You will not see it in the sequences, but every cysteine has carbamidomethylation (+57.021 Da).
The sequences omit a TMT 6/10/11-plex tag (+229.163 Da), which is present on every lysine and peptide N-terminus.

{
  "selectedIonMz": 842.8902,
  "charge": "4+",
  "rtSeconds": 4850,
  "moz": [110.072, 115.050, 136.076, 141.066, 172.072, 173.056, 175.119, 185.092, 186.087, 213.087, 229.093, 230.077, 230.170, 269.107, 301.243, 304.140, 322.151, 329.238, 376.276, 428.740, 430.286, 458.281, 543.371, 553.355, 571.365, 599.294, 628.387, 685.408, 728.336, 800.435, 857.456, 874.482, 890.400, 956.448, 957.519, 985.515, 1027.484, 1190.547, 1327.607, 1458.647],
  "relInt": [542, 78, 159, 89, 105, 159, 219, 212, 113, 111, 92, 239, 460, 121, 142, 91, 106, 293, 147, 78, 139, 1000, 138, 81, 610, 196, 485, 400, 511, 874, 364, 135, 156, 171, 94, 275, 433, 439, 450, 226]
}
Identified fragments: 175.119 y(1) +R; 599.294 y(4) +NYF; 728.336 y(5) +E; 956.448 y(7) +LD; 1027.484 y(8) +A; 1190.547 y(9) +Y; 1327.607 y(10) +H; 1458.647 y(11) +M; 890.400 y(14)(2+) +PSH; 329.238 b(1) +V; 458.281 b(2) +E; 571.365 b(3) +I; 628.387 b(4) +G; 685.408 b(5) +G; 800.435 b(6) +D; 857.456 b(7) +G; 985.515 b(8) +Q; 553.355 b(3)-H2O; 301.243 a(1); 430.286 a(2); 543.371 a(3); 957.519 a(8); 115.050 int(GG); 173.056 int(GD); 185.092 int(PS); 186.087 int(GQ); 230.077 int(GGD); 269.107 int(HM); 304.140 int(PSH-H2O); 322.151 int(PSH); 110.072 immonium H; 136.076 immonium Y; 230.170 cleaved tag
Likeliest peptide: VEIGGDGQTTDGTEPSHMHYALDENYFR (confidence 99%)
Modified residues: only the fixed ones
Formula: C142[13C]4H215N38[15N]O51S
Calculated mass: 3367.5254 Da
Bond coverage: 17 of 27
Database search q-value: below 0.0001
Protein: Galactocerebrosidase (GALC, P54803)
Location: 100-127
Neutral mass: 3367.532 Da

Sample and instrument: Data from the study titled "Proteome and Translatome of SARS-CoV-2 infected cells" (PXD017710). In terms of species, the sample is from Homo sapiens. Human cells were infected with SARS-CoV-2 and their proteome and translatome were profiled at 2, 6, 10 and 24 hours after infection. Samples were multiplexed with TMT labelling, with a bridge channel of control sample, and the pooled multiplex was fractionated by high-pH reversed-phase chromatography. Sample details: run type: fraction series; material: cells; fraction: 3. The protease here was trypsin. MS instrument: Q Exactive HF | fragmentation: HCD.